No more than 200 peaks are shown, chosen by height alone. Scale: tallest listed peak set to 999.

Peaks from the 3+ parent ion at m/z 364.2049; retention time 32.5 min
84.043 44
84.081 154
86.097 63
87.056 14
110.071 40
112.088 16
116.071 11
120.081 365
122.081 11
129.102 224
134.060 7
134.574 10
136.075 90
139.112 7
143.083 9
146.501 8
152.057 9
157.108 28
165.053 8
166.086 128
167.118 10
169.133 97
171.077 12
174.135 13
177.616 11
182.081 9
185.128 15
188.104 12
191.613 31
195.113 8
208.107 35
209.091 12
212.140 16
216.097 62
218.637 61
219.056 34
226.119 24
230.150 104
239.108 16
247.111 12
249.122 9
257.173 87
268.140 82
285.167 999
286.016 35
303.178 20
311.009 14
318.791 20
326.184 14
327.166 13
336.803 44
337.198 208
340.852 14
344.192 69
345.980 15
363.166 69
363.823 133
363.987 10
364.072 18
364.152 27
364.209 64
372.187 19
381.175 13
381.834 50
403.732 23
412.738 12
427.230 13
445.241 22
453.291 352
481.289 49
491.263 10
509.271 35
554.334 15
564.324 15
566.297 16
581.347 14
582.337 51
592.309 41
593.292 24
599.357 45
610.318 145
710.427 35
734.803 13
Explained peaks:
ion	m/z
y1 +F	166.086
y3 +NT	381.175
y4 +K	509.271
y5 +T	610.318
b2 +RQ	285.167
b3(2+) +P	191.613
b4 +V	481.289
b5 +T	582.337
b6 +K	710.427
b7(2+) +N	412.738
y2-18	249.122
y3-18	363.166
y4-18	491.263
y5-18	592.309
y5-17	593.292
b2-17	268.140
b2-17(2+)	134.574
b5-18	564.324
b7-18(2+)	403.732
a2	257.173
a4	453.291
internal NT-28	188.104
internal TK-18	212.140
internal NT	216.097
internal QP	226.119
internal TK	230.150
internal TKN-18	326.184
internal TKN	344.192
internal TKNT	445.241
Q-17 immonium	84.043
K-17 immonium	84.081
N immonium	87.056
R-17 immonium	112.088
F immonium	120.081
Sequence: RQPVTKNTF, 99%
Calculated monoisotopic mass: 1089.5931 Da
Matched intensity: 65%
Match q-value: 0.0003

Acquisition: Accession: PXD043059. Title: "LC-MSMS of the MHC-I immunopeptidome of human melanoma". The material is from Homo sapiens. Experimental condition: extract: MHC class I immunoprecipitated peptides. Peptides analyzed as is, no protease digest. For these measurements the instrument was orbitrap.